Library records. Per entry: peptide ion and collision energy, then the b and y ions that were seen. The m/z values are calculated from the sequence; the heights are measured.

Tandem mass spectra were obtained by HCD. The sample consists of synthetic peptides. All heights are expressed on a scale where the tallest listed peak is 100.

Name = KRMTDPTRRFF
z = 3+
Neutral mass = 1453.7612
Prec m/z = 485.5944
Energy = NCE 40
- (166.086 5) [y1]
- (208.626 1) [b3 2+]
- (259.149 1) [b4 2+]
- (285.203 5) [b2]
- (313.155 1) [y2]
- (313.182 1) [y4 2+]
- (363.706 1) [y5 2+]
- (365.189 1) [b6 2+]
- (412.232 100) [y6 2+]
- (416.244 1) [b3]
- (469.256 2) [y3]
- (517.292 3) [b4]
- (520.270 1) [y8 2+]
- (585.790 2) [y9 2+]
- (625.357 1) [y4]
- (632.318 60) [b5]
- (726.405 1) [y5]

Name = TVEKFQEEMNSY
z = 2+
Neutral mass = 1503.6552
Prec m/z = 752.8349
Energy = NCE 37
- (182.081 100) [y1]
- (201.123 82) [b2]
- (269.113 82) [y2]
- (330.166 22) [b3]
- (367.198 3) [b6 2+]
- (383.156 8) [y3]
- (431.719 4) [b7 2+]
- (458.261 13) [b4]
- (514.197 2) [y4]
- (605.329 39) [b5]
- (733.388 16) [b6]
- (862.430 16) [b7]
- (991.473 20) [b8]
- (1122.514 4) [b9]
- (1175.504 1) [y9]
- (1236.557 1) [b10]
- (1304.546 2) [y10]

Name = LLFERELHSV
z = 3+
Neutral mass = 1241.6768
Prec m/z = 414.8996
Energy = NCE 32
- (118.086 100) [y1]
- (205.118 72) [y2]
- (227.175 35) [b2]
- (228.134 8) [y4 2+]
- (342.177 26) [y3]
- (370.706 6) [y6 2+]
- (374.244 2) [b3]
- (435.227 8) [y7 2+]
- (455.261 5) [y4]
- (508.762 79) [y8 2+]
- (565.304 42) [y9 2+]
- (584.304 3) [y5]
- (740.405 8) [y6]
- (788.430 69) [b6]
- (869.448 13) [y7]
- (901.514 4) [b7]
- (1016.516 10) [y8]

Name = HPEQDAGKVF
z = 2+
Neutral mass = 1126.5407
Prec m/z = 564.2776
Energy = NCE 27
- (166.086 13) [y1]
- (235.119 36) [b2]
- (265.155 25) [y2]
- (364.162 2) [b3]
- (393.250 3) [y3]
- (432.204 18) [b8 2+]
- (450.271 2) [y4]
- (481.738 100) [b9 2+]
- (492.220 2) [b4]
- (495.748 35) [y9 2+]
- (521.308 8) [y5]
- (607.247 14) [b5]
- (636.335 2) [y6]
- (678.284 22) [b6]
- (735.306 50) [b7]
- (764.394 3) [y7]
- (863.401 44) [b8]
- (893.436 14) [y8]
- (990.489 24) [y9]

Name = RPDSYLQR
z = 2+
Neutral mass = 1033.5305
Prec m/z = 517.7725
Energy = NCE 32
- (175.119 79) [y1]
- (254.161 34) [b2]
- (303.178 4) [y2]
- (310.145 3) [b5 2+]
- (366.687 4) [b6 2+]
- (369.188 84) [b3]
- (416.262 3) [y3]
- (430.717 4) [b7 2+]
- (439.722 20) [y7 2+]
- (456.220 8) [b4]
- (579.325 6) [y4]
- (619.283 31) [b5]
- (666.357 100) [y5]
- (732.367 38) [b6]
- (781.384 29) [y6]
- (860.426 37) [b7]
- (878.437 60) [y7]